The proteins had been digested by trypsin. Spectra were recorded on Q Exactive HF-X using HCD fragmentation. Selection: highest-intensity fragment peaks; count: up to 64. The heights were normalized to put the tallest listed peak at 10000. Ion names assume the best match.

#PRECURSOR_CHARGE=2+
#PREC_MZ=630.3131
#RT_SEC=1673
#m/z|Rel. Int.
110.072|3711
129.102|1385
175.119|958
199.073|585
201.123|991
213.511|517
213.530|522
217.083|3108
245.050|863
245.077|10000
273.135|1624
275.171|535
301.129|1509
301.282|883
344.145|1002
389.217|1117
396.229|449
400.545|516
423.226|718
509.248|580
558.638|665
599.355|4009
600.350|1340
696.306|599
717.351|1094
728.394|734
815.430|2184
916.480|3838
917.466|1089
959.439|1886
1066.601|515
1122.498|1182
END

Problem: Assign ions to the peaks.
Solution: 129.102 = y1-18, 201.123 = internal-VT, 217.083 = a2, 245.077 = b2, 275.171 = y3, 344.145 = b3, 389.217 = y4, 599.355 = y6, 728.394 = y7, 815.430 = y8, 916.480 = y9

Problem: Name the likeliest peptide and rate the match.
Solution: DEVTSEPLNAGK
Confidence: confident
Runners-up: none